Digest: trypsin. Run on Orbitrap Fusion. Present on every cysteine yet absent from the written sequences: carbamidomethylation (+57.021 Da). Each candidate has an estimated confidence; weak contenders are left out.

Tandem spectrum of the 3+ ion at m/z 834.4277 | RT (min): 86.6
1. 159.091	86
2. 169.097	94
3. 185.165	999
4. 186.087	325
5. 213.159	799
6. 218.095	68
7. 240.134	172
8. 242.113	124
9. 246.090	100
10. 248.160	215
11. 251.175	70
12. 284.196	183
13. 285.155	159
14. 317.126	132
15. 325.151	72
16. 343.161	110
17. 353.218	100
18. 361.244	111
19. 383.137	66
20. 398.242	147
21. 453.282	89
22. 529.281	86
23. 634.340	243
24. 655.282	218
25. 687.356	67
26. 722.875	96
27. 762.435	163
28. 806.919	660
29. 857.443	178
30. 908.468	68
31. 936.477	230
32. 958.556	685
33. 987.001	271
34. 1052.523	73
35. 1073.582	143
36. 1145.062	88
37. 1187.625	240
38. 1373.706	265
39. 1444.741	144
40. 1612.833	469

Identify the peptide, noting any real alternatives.
IVANMTGTTPAAWNDPVKGSELTK, 0.99

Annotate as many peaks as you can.
m/z 159.091: imm. W
m/z 169.097: PA internal
m/z 185.165: a2
m/z 186.087: AN internal
m/z 213.159: b2
m/z 218.095: NM-CO internal
m/z 240.134: PAA internal
m/z 246.090: NM internal
m/z 248.160: y2
m/z 284.196: b3
m/z 285.155: VAN internal
m/z 317.126: ANM internal
m/z 361.244: y3
m/z 398.242: b4
m/z 529.281: b5
m/z 634.340: y6
m/z 655.282: PAAWND internal
m/z 722.875: y13^2
m/z 762.435: y7
m/z 806.919: y15^2
m/z 857.443: y16^2
m/z 936.477: y18^2
m/z 958.556: y9
m/z 987.001: y19^2
m/z 1052.523: y20^2
m/z 1073.582: y10
m/z 1145.062: y22^2
m/z 1187.625: y11
m/z 1373.706: y12
m/z 1444.741: y13
m/z 1612.833: y15

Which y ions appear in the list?
y2, y3, y6, y7, y9, y10, y11, y12, y13, y15, y16, y18, y19, y20 and y22.

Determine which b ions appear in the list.
b2, b3, b4 and b5.

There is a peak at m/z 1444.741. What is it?
Assignment for m/z 1444.741: y13, i.e. the last 13 residues (AWNDPVKGSELTK), charge 1+.